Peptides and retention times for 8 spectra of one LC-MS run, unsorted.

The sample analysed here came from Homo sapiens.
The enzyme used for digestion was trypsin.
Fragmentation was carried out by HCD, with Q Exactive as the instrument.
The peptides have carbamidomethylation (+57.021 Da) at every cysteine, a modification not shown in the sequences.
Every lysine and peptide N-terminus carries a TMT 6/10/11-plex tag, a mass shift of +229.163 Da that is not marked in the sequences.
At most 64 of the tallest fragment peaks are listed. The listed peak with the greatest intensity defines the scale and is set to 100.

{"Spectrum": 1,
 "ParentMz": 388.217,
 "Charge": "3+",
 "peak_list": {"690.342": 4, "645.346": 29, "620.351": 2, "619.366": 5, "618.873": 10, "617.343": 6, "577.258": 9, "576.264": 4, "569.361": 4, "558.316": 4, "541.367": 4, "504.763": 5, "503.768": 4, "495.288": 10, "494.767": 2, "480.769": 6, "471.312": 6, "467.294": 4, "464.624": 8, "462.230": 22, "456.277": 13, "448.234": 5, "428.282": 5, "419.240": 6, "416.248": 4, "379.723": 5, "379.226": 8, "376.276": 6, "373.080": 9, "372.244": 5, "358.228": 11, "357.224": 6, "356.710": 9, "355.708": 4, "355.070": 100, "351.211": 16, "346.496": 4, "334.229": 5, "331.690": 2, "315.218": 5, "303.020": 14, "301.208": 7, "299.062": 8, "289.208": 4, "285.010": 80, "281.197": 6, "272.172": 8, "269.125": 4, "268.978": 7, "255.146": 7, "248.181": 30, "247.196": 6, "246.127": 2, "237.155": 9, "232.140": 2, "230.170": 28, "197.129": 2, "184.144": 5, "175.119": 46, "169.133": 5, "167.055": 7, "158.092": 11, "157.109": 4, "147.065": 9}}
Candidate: SRLDGTER [confident]
Peaks accounted for: 175.119 -> y1 +R | 462.230 -> y4 +GTE | 577.258 -> y5 +D | 690.342 -> y6 +L | 237.155 -> b2²⁺ +SR | 351.211 -> b4²⁺ +LD | 379.723 -> b5²⁺ +G | 494.767 -> b7²⁺ +TE | 157.109 -> y1-H2O | 158.092 -> y1-NH3 | 456.277 -> b2-NH3 | 569.361 -> b3-NH3 | 289.208 -> a1 | 230.170 -> intact tag
RT (min): 66.5

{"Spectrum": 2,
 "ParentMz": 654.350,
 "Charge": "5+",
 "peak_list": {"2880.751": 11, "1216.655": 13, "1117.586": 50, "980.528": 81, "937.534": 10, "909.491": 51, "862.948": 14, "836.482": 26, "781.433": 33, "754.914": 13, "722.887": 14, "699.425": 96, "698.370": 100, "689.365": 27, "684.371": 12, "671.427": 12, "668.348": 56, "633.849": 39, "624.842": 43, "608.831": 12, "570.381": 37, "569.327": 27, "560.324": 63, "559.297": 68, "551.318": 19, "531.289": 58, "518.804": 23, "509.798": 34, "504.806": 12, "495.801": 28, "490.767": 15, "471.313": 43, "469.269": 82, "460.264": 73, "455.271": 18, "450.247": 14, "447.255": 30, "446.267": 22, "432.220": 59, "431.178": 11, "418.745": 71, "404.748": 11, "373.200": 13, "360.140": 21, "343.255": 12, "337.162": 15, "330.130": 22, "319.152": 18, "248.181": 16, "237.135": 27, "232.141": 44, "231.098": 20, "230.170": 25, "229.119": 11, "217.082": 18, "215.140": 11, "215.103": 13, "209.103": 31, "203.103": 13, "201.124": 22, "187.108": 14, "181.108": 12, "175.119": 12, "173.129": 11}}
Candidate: LQVEHTVTEEITDVDLVHAQIHVAEGR [confident]
Peaks accounted for: 175.119 -> y1 +R | 232.141 -> y2 +G | 432.220 -> y4 +AE | 531.289 -> y5 +V | 668.348 -> y6 +H | 781.433 -> y7 +I | 909.491 -> y8 +Q | 980.528 -> y9 +A | 490.767 -> y9²⁺ | 1117.586 -> y10 +H | 559.297 -> y10²⁺ | 373.200 -> y10³⁺ | 1216.655 -> y11 +V | 608.831 -> y11²⁺ | 722.887 -> y13²⁺ +DL | 343.255 -> b1 +L | 471.313 -> b2 +Q | 570.381 -> b3 +V | 699.425 -> b4 +E | 836.482 -> b5 +H | 418.745 -> b5²⁺ | 937.534 -> b6 +T | 469.269 -> b6²⁺ | 518.804 -> b7²⁺ +V | 569.327 -> b8²⁺ +T | 633.849 -> b9²⁺ +E | 698.370 -> b10²⁺ +E | 754.914 -> b11²⁺ +I | 862.948 -> b13²⁺ +TD | 460.264 -> b6-H2O²⁺ | 509.798 -> b7-H2O²⁺ | 560.324 -> b8-H2O²⁺ | 624.842 -> b9-H2O²⁺ | 689.365 -> b10-H2O²⁺ | 671.427 -> a4 | 173.129 -> TV-CO internal | 181.108 -> HA-CO internal | 187.108 -> DV-CO internal | 201.124 -> TV internal | 203.103 -> TE-CO internal | 209.103 -> HA internal | 215.103 -> DV internal | 215.140 -> IT internal | 217.082 -> TD internal | 229.119 -> VE internal | 231.098 -> TE internal | 237.135 -> VH internal | 330.130 -> DVD internal | 337.162 -> HAQ internal | 360.140 -> TEE internal | 431.178 -> TDVD internal | 450.247 -> HAQI internal | 230.170 -> intact tag
RT (min): 153.1

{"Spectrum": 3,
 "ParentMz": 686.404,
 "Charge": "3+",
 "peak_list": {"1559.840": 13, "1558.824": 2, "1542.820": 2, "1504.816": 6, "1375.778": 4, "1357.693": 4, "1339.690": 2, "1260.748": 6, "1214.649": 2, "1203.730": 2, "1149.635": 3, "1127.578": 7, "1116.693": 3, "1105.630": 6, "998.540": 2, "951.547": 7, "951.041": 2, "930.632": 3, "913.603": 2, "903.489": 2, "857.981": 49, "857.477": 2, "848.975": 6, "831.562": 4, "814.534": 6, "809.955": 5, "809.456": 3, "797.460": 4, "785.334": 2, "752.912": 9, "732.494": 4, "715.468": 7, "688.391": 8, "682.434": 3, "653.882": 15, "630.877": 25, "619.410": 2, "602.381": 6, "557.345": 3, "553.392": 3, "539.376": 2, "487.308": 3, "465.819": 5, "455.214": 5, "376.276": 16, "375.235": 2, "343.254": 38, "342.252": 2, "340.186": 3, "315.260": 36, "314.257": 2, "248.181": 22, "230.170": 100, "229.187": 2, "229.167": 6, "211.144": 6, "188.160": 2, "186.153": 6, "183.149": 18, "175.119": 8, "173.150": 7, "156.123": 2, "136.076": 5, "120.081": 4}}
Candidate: IPIEDGSGEVVLSRK [confident]
Peaks accounted for: 376.276 -> y1 +K | 619.410 -> y3 +SR | 732.494 -> y4 +L | 831.562 -> y5 +V | 930.632 -> y6 +V | 465.819 -> y6²⁺ | 1116.693 -> y8 +GE | 1203.730 -> y9 +S | 1260.748 -> y10 +G | 630.877 -> y10²⁺ | 1375.778 -> y11 +D | 688.391 -> y11²⁺ | 1504.816 -> y12 +E | 752.912 -> y12²⁺ | 809.456 -> y13²⁺ +I | 857.981 -> y14²⁺ +P | 343.254 -> b1 +I | 553.392 -> b3 +PI | 682.434 -> b4 +E | 797.460 -> b5 +D | 998.540 -> b8 +GSG | 1127.578 -> b9 +E | 602.381 -> y3-NH3 | 715.468 -> y4-NH3 | 814.534 -> y5-NH3 | 913.603 -> y6-NH3 | 848.975 -> y14-H2O²⁺ | 315.260 -> a1 | 183.149 -> PI-CO internal | 211.144 -> PI internal | 340.186 -> PIE internal | 455.214 -> PIED internal | 230.170 -> intact tag | 809.955 -> y13²⁺ 13C
RT (min): 140.3

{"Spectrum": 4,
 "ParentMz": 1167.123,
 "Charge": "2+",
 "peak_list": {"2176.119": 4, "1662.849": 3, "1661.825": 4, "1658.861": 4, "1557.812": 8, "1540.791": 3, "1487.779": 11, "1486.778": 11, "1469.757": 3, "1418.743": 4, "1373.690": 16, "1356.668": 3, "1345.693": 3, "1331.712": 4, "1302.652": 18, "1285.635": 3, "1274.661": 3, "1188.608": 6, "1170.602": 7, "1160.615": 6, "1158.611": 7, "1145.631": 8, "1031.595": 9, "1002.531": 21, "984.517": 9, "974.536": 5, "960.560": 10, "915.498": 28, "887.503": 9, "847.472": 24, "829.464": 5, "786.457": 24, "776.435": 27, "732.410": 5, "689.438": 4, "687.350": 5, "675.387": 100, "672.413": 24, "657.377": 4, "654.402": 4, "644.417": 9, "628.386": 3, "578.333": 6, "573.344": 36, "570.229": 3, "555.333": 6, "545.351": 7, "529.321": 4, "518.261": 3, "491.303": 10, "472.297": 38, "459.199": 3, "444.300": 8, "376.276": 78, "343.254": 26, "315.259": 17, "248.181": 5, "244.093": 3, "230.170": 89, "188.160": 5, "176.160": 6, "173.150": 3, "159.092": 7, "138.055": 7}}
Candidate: IETVNESWNALATPSDK [confident]
Peaks accounted for: 376.276 -> y1 +K | 491.303 -> y2 +D | 578.333 -> y3 +S | 675.387 -> y4 +P | 776.435 -> y5 +T | 847.472 -> y6 +A | 960.560 -> y7 +L | 1031.595 -> y8 +A | 1145.631 -> y9 +N | 1331.712 -> y10 +W | 1418.743 -> y11 +S | 1661.825 -> y13 +NE | 343.254 -> b1 +I | 472.297 -> b2 +E | 573.344 -> b3 +T | 672.413 -> b4 +V | 786.457 -> b5 +N | 915.498 -> b6 +E | 1002.531 -> b7 +S | 1188.608 -> b8 +W | 1302.652 -> b9 +N | 1373.690 -> b10 +A | 1486.778 -> b11 +L | 1557.812 -> b12 +A | 1658.861 -> b13 +T | 657.377 -> y4-H2O | 829.464 -> y6-H2O | 555.333 -> b3-H2O | 654.402 -> b4-H2O | 984.517 -> b7-H2O | 1170.602 -> b8-H2O | 1285.635 -> b9-NH3 | 1356.668 -> b10-NH3 | 1469.757 -> b11-NH3 | 1540.791 -> b12-NH3 | 315.259 -> a1 | 444.300 -> a2 | 545.351 -> a3 | 644.417 -> a4 | 887.503 -> a6 | 974.536 -> a7 | 1160.615 -> a8 | 1274.661 -> a9 | 1345.693 -> a10 | 1158.611 -> parent-NH3²⁺ | 244.093 -> NE internal | 459.199 -> SWNA internal | 159.092 -> Imm-W | 230.170 -> intact tag | 1487.779 -> b11 13C
RT (min): 158.8

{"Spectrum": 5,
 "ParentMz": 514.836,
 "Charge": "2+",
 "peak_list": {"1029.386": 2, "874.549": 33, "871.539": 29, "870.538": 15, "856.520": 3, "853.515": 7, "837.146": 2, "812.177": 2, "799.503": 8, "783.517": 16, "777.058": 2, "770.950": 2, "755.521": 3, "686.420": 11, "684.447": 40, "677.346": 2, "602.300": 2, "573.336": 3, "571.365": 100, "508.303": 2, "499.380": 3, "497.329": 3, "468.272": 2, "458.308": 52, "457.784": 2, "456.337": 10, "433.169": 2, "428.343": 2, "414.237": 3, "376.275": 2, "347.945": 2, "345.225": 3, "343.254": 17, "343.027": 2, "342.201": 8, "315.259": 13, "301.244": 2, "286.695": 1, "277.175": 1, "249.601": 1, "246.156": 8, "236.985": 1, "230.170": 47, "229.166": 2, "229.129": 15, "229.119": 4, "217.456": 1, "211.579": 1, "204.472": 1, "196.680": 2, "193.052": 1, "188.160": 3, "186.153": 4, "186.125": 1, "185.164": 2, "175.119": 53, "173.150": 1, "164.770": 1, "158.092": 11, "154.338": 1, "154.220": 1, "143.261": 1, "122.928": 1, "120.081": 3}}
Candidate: LLDIVAR [confident]
Peaks accounted for: 175.119 -> y1 +R | 246.156 -> y2 +A | 345.225 -> y3 +V | 458.308 -> y4 +I | 573.336 -> y5 +D | 686.420 -> y6 +L | 343.254 -> b1 +L | 456.337 -> b2 +L | 571.365 -> b3 +D | 684.447 -> b4 +I | 783.517 -> b5 +V | 158.092 -> y1-NH3 | 229.129 -> y2-NH3 | 315.259 -> a1 | 428.343 -> a2 | 755.521 -> a5 | 229.119 -> LD internal | 342.201 -> LDI internal | 230.170 -> intact tag
RT (min): 154.5

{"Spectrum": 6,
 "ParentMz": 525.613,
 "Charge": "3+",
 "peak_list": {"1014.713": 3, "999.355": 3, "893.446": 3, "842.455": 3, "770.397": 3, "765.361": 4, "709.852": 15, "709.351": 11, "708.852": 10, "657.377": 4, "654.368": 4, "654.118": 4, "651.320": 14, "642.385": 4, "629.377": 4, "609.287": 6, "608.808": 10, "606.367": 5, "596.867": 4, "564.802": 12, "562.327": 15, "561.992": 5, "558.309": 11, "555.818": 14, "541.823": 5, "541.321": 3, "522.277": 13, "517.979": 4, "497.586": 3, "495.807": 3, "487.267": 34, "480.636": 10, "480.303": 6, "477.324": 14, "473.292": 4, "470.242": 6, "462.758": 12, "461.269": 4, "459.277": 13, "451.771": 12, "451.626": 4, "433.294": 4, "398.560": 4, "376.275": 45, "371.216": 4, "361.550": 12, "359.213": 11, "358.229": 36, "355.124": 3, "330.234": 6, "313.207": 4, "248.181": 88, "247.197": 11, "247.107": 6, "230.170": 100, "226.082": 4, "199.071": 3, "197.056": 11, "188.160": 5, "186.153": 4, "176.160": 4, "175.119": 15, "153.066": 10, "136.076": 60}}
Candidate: EYENRDYK [probable]
Peaks accounted for: 376.275 -> y1 +K | 654.368 -> y3 +DY | 462.758 -> y5²⁺ +NR | 608.808 -> y7²⁺ +YE | 359.213 -> b1 +E | 522.277 -> b2 +Y | 651.320 -> b3 +E | 765.361 -> b4 +N | 136.076 -> Imm-Y | 230.170 -> intact tag
Another precursor seems to contribute: QAEVANQETK, 3+, precursor 525.96. Ions: 477.324 -> y2 | 558.309 -> b3 | 606.367 -> y3 | 657.377 -> b4 | 842.455 -> b6
RT (min): 88.4

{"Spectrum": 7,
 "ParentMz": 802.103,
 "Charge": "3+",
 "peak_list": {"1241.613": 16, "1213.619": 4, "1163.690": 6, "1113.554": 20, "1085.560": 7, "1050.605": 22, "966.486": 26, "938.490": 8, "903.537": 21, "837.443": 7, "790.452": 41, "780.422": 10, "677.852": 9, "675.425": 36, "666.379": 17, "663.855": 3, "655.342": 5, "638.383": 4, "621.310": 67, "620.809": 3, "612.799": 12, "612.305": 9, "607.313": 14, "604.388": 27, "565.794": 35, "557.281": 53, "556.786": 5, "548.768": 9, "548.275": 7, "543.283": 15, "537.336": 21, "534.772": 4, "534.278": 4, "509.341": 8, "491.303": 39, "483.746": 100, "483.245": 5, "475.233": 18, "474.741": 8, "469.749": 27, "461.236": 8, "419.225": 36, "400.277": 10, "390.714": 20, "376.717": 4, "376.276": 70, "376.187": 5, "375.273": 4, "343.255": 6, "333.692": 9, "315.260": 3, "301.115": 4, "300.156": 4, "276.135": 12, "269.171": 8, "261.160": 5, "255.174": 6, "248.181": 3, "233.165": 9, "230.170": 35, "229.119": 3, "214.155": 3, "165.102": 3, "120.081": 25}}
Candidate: IGHENGEFQIFLDALDK [confident]
Peaks accounted for: 376.276 -> y1 +K | 491.303 -> y2 +D | 604.388 -> y3 +L | 675.425 -> y4 +A | 790.452 -> y5 +D | 903.537 -> y6 +L | 1050.605 -> y7 +F | 1163.690 -> y8 +I | 343.255 -> b1 +I | 400.277 -> b2 +G | 537.336 -> b3 +H | 269.171 -> b3²⁺ | 666.379 -> b4 +E | 333.692 -> b4²⁺ | 780.422 -> b5 +N | 390.714 -> b5²⁺ | 837.443 -> b6 +G | 419.225 -> b6²⁺ | 966.486 -> b7 +E | 483.746 -> b7²⁺ | 1113.554 -> b8 +F | 557.281 -> b8²⁺ | 1241.613 -> b9 +Q | 621.310 -> b9²⁺ | 677.852 -> b10²⁺ +I | 474.741 -> b7-H2O²⁺ | 475.233 -> b7-NH3²⁺ | 548.275 -> b8-H2O²⁺ | 548.768 -> b8-NH3²⁺ | 612.305 -> b9-H2O²⁺ | 612.799 -> b9-NH3²⁺ | 315.260 -> a1 | 509.341 -> a3 | 638.383 -> a4 | 938.490 -> a7 | 1085.560 -> a8 | 1213.619 -> a9 | 229.119 -> LD internal | 233.165 -> IF-CO internal | 261.160 -> IF internal | 276.135 -> FQ internal | 300.156 -> LDA internal | 301.115 -> ENG internal | 376.187 -> FLD internal | 120.081 -> Imm-F | 230.170 -> intact tag
RT (min): 171.2

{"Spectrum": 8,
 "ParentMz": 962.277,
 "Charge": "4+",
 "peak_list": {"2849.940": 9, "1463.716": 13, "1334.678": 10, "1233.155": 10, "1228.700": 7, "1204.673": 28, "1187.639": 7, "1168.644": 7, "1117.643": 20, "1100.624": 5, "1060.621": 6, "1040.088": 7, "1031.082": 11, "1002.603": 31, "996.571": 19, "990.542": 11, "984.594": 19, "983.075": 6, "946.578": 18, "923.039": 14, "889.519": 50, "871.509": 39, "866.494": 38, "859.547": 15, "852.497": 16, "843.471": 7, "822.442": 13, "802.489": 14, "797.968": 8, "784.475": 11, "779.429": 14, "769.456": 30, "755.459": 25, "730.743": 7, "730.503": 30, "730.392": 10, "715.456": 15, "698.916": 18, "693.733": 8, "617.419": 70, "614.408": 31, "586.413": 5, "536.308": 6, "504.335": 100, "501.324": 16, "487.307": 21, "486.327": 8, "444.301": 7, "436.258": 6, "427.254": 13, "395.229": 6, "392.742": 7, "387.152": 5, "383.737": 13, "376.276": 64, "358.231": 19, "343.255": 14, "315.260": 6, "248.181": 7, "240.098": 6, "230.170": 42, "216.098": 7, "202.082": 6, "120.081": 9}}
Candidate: LTGLTSSIPEM(ox)ILGHLFSQEELSGNSELIQK [probable]
Peaks accounted for: 376.276 -> y1 +K | 504.335 -> y2 +Q | 617.419 -> y3 +I | 730.503 -> y4 +L | 859.547 -> y5 +E | 946.578 -> y6 +S | 1060.621 -> y7 +N | 1117.643 -> y8 +G | 1204.673 -> y9 +S | 343.255 -> b1 +L | 444.301 -> b2 +T | 501.324 -> b3 +G | 614.408 -> b4 +L | 715.456 -> b5 +T | 802.489 -> b6 +S | 889.519 -> b7 +S | 1002.603 -> b8 +I | 1228.700 -> b10 +PE | 486.327 -> y2-H2O | 487.307 -> y2-NH3 | 1100.624 -> y8-NH3 | 1187.639 -> y9-NH3 | 784.475 -> b6-H2O | 871.509 -> b7-H2O | 984.594 -> b8-H2O | 315.260 -> a1 | 586.413 -> a4 | 202.082 -> NS internal | 216.098 -> SQ internal | 387.152 -> QEE internal | 120.081 -> Imm-F | 230.170 -> intact tag
RT (min): 173.9